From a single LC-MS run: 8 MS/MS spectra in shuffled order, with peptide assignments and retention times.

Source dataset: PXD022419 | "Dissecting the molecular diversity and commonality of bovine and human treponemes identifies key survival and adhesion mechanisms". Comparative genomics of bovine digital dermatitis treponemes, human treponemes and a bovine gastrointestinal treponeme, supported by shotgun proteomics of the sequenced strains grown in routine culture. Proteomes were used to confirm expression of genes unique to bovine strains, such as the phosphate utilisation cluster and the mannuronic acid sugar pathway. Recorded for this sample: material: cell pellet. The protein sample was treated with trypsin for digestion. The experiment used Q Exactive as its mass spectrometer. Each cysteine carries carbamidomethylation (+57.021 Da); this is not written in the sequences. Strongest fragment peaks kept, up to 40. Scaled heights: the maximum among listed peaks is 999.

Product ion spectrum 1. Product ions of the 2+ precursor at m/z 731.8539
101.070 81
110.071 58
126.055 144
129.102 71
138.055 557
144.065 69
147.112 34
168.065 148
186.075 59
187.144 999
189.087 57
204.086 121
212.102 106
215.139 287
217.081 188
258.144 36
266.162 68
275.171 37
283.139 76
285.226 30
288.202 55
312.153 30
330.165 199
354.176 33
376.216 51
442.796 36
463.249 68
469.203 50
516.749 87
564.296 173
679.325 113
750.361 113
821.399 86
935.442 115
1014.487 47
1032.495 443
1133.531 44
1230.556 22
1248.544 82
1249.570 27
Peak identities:
* 147.11 = y1
* 275.17 = y2
* 376.22 = y3
* 463.25 = y4
* 564.30 = y5
* 679.33 = y6
* 750.36 = y7
* 821.40 = y8
* 935.44 = y9
* 1032.50 = y10
* 516.75 = y10^2
* 1133.53 = y11
* 215.14 = b2
* 330.17 = b3
* 129.10 = y1-H2O
* 258.14 = y2-NH3
* 1014.49 = y10-H2O
* 1230.56 = y12-H2O
* 312.15 = b3-H2O
* 187.14 = a2
* 189.09 = int TS
* 212.10 = int PN
* 217.08 = int DT
* 283.14 = int PNA
* 354.18 = int PNAA
* 469.20 = int PNAAD
* 101.07 = Imm-Q
Candidate: TLDTPNAADTSTQK
Match confidence: near certain, 99%
Also possible: none in contention
RT (min): 29.5

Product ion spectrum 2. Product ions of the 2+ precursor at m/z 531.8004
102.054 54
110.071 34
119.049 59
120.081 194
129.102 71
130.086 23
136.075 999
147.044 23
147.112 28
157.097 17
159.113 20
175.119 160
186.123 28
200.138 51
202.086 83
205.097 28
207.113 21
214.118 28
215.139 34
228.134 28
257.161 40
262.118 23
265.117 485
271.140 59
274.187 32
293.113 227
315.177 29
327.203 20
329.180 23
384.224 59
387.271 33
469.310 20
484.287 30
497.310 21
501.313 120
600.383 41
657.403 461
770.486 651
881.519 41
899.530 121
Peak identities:
* 175.12 = y1
* 274.19 = y2
* 387.27 = y3
* 501.31 = y4
* 600.38 = y5
* 657.40 = y6
* 770.49 = y7
* 899.53 = y8
* 293.11 = b2
* 257.16 = y2-NH3
* 484.29 = y4-NH3
* 881.52 = y8-H2O
* 265.12 = a2
* 129.10 = int GV-CO
* 157.10 = int GV
* 186.12 = int VN-CO
* 200.14 = int NI-CO
* 214.12 = int VN
* 228.13 = int NI
* 271.14 = int GVN
* 327.20 = int VNI
* 384.22 = int LGVN
* 102.05 = Imm-E
* 136.08 = Imm-Y
Candidate: YELGVNIVR
Match confidence: near certain, 99%
Also possible: none in contention
RT (min): 51.6

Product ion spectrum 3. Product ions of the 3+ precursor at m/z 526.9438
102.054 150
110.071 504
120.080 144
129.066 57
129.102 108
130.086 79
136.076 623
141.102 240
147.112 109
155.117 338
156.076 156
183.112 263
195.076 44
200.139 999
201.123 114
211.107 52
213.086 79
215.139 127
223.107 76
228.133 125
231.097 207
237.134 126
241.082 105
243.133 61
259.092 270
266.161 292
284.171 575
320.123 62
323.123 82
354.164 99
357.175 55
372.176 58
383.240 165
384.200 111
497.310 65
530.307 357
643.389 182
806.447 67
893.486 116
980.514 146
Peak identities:
* 147.11 = y1
* 284.17 = y2
* 383.24 = y3
* 530.31 = y4
* 643.39 = y5
* 806.45 = y6
* 893.49 = y7
* 980.51 = y8
* 228.13 = b2
* 357.18 = b3
* 129.10 = y1-H2O
* 130.09 = y1-NH3
* 266.16 = y2-H2O
* 211.11 = b2-NH3
* 200.14 = a2
* 183.11 = int LS-H2O
* 201.12 = int LS
* 215.14 = int IE-CO
* 231.10 = int EE-CO
* 237.13 = int VH
* 241.08 = int EE-H2O
* 243.13 = int IE
* 259.09 = int EE
* 354.16 = int IEE-H2O
* 372.18 = int IEE
* 384.20 = int FVH
* 102.05 = Imm-E
* 110.07 = Imm-H
* 120.08 = Imm-F
* 136.08 = Imm-Y
Candidate: NIEELSSYIFVHK
Match confidence: near certain, 99%
Also possible: none in contention
RT (min): 63.3

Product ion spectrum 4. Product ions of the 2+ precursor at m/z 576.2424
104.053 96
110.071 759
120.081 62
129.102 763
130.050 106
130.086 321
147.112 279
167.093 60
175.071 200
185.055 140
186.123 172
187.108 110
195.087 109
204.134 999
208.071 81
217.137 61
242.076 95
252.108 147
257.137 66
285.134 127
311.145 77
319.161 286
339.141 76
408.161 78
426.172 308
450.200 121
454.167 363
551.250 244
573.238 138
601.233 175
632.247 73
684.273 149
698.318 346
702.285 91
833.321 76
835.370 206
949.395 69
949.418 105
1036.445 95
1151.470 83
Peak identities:
* 147.11 = y1
* 204.13 = y2
* 319.16 = y3
* 450.20 = y4
* 551.25 = y5
* 698.32 = y6
* 835.37 = y7
* 949.42 = y9
* 1036.45 = y10
* 454.17 = b5
* 601.23 = b6
* 702.29 = b7
* 833.32 = b8
* 129.10 = y1-H2O
* 130.09 = y1-NH3
* 186.12 = y2-H2O
* 187.11 = y2-NH3
* 185.06 = b2-H2O
* 242.08 = b3-H2O
* 684.27 = b7-H2O
* 408.16 = b8-H2O^2
* 175.07 = a2
* 426.17 = a5
* 573.24 = a6
* 1151.47 = precursor
* 167.09 = int GH-CO
* 195.09 = int GH
* 252.11 = int GGH
* 257.14 = int HF-CO
* 285.13 = int HF
* 339.14 = int SGGH
* 104.05 = Imm-M
* 110.07 = Imm-H
* 120.08 = Imm-F
Candidate: DSGGHFTMDGK
Match confidence: near certain, 99%
Also possible: none in contention
RT (min): 29.0

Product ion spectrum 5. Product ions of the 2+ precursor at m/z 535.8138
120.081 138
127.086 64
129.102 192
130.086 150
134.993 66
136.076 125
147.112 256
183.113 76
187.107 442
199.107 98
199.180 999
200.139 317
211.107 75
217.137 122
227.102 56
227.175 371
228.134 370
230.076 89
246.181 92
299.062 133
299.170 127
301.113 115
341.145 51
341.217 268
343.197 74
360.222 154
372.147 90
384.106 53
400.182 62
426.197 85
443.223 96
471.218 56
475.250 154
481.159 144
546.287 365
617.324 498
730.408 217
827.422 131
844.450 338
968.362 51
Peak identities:
* 147.11 = y1
* 246.18 = y2
* 360.22 = y3
* 475.25 = y4
* 546.29 = y5
* 617.32 = y6
* 730.41 = y7
* 844.45 = y8
* 227.18 = b2
* 341.22 = b3
* 129.10 = y1-H2O
* 130.09 = y1-NH3
* 343.20 = y3-NH3
* 827.42 = y8-NH3
* 199.18 = a2
* 200.14 = int LN-CO
* 228.13 = int LN
* 230.08 = int DN
* 299.17 = int NLA
* 301.11 = int ADN
* 372.15 = int AADN
* 400.18 = int ADNV
Candidate: LLNLAADNVK
Match confidence: near certain, 99%
Also possible: none in contention
RT (min): 45.4

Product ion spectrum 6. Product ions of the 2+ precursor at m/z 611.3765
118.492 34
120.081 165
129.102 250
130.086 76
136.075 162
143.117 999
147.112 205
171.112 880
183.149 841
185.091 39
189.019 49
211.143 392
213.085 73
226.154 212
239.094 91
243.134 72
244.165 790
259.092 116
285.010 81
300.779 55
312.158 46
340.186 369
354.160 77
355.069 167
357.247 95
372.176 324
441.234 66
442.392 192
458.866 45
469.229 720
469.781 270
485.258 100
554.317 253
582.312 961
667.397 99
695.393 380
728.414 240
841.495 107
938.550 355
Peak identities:
* 147.11 = y1
* 244.17 = y2
* 357.25 = y3
* 728.41 = y6
* 841.50 = y7
* 938.55 = y8
* 469.78 = y8^2
* 171.11 = b2
* 129.10 = y1-H2O
* 130.09 = y1-NH3
* 226.15 = y2-H2O
* 143.12 = a2
* 340.19 = int PIE
* 372.18 = int IEE
* 469.23 = int PIEE
* 485.26 = int IEEL
* 582.31 = int PIEEL
* 695.39 = int PIEELL
Candidate: AVIPIEELLPK
Match confidence: near certain, 99%
Also possible: none in contention
RT (min): 71.4

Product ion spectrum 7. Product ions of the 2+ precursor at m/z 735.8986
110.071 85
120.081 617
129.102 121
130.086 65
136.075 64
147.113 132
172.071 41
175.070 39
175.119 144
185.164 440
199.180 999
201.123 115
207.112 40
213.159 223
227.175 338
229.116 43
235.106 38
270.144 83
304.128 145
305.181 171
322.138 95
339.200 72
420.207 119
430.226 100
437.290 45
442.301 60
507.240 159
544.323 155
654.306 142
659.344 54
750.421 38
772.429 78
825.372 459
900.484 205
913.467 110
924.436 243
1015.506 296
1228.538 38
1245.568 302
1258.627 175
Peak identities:
* 175.12 = y1
* 544.32 = y5
* 659.34 = y6
* 772.43 = y7
* 900.48 = y9
* 1015.51 = y10
* 1258.63 = y13
* 213.16 = b2
* 339.20 = b4-H2O
* 185.16 = a2
Candidate: VLGSVDGAIDNLAAR
Match confidence: near certain, 99%
Also possible: none in contention
Probably mixed in: IISSFVGNFSDSAK, 2+, precursor 736.37. Ions: y1 147.11, b2 227.18, y3 305.18, y4 420.21, y5 507.24, y6 654.31, y8 825.37, y9 924.44, y12 1245.57
RT (min): 56.4

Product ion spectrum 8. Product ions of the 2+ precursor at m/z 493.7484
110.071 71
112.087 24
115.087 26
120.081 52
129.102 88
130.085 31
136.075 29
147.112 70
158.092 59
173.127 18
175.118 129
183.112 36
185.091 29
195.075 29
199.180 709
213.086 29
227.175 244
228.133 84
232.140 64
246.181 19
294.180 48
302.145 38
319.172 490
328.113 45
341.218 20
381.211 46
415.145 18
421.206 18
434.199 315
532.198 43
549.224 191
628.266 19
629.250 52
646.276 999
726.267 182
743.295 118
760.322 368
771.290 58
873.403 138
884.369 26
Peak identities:
* 175.12 = y1
* 232.14 = y2
* 319.17 = y3
* 434.20 = y4
* 549.22 = y5
* 646.28 = y6
* 760.32 = y7
* 873.40 = y8
* 227.18 = b2
* 341.22 = b3
* 158.09 = y1-NH3
* 302.15 = y3-NH3
* 532.20 = y5-NH3
* 628.27 = y6-H2O
* 629.25 = y6-NH3
* 743.30 = y7-NH3
* 199.18 = a2
* 185.09 = int PD-CO
* 213.09 = int PD
* 228.13 = int LN
* 328.11 = int PDD
* 415.15 = int PDDS
* 112.09 = Imm-R-NH3
Candidate: ILNPDDSGR
Match confidence: near certain, 99%
Also possible: none in contention
RT (min): 28.5